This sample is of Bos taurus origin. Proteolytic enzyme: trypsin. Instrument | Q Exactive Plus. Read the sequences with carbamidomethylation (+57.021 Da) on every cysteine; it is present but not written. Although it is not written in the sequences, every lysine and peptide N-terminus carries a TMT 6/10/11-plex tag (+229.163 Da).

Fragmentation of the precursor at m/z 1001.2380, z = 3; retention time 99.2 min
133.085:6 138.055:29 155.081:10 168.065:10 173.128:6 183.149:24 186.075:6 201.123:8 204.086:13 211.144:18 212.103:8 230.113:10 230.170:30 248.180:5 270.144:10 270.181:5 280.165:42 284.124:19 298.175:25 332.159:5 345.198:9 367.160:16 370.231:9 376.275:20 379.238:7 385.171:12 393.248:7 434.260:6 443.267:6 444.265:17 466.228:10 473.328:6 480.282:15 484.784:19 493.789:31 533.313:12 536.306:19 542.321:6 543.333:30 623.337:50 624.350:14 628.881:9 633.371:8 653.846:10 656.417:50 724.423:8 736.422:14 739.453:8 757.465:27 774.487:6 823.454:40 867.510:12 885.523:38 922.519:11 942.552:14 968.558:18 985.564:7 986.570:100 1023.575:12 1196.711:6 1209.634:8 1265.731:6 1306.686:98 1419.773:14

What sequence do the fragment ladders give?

A precursor at m/z 1001.2380 with charge 3+ means a neutral mass of 3000.692 Da.

Series: y; read from: C-terminus; start: water plus a proton (19.018):
y1 376.275: +357.257 = K(+229.16)
y2 536.306: +160.031 = C(+57.02)
y3 623.337: +87.031 = S
y4 736.422: +113.085 = L/I
y5 823.454: +87.032 = S
y6 922.519: +99.065 = V
y7 1023.575: +101.056 = T
y9 1209.634: +186.059 = a gap that may be A + D, or E + G (this step gives no order)
y10 1306.686: +97.052 = P
y11 1419.773: +113.087 = L/I
From the last y ion to the intact peptide (MH+): 1581.93 = a stretch that the mass alone does not identify

b ladder, starting at 1.007 for a proton, read from the N-terminus:
b1 345.198: +344.191 = D with the terminal +229.16
b2 444.265: +99.067 = V
b3 543.333: +99.068 = V
b4 656.417: +113.084 = L/I
b5 757.465: +101.048 = T
b6 885.523: +128.058 = Q
b7 986.570: +101.047 = T
b9 1196.711: +210.141 = a gap that may be L/I + P (this step gives no order)

Joining the ladders at b 1196.711 and y 1419.773: 386.22 = a stretch that the mass alone does not identify

Reading, N- to C-terminus: DVVLTQT<210.141><386.22>LP<186.059>TVSLSCK (unresolved stretches are given as masses). Mass does not tell L from I, so L stands for either.

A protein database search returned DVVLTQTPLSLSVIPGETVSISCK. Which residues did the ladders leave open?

210.141 Da is PL, whose residues add up to 210.137.
386.22 Da is SLSV, whose residues add up to 386.217.
186.059 Da is GE, whose residues add up to 186.064.
Its calculated mass is 3000.682 Da, and the precursor gives 3000.692.

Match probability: 0.99
Peak assignments:
y(1) +K: 376.275
y(2) +C: 536.306
y(3) +S: 623.337
y(4) +I: 736.422
y(5) +S: 823.454
y(6) +V: 922.519
y(7) +T: 1023.575
y(9) +GE: 1209.634
y(10) +P: 1306.686
y(10)++: 653.846
y(11) +I: 1419.773
b(1) +D: 345.198
b(2) +V: 444.265
b(3) +V: 543.333
b(4) +L: 656.417
b(5) +T: 757.465
b(6) +Q: 885.523
b(7) +T: 986.570
b(9) +PL: 1196.711
b(5)-H2O: 739.453
b(6)-H2O: 867.510
b(7)-H2O: 968.558
b(10)-H2O: 1265.731
PG internal: 155.081
LS-CO internal: 173.128
PL-CO internal: 183.149
LS internal: 201.123
PL internal: 211.144
TQ-H2O internal: 212.103
TQ internal: 230.113
PLS-H2O internal: 280.165
PGE internal: 284.124
PLS internal: 298.175
PGET internal: 385.171
intact tag: 230.170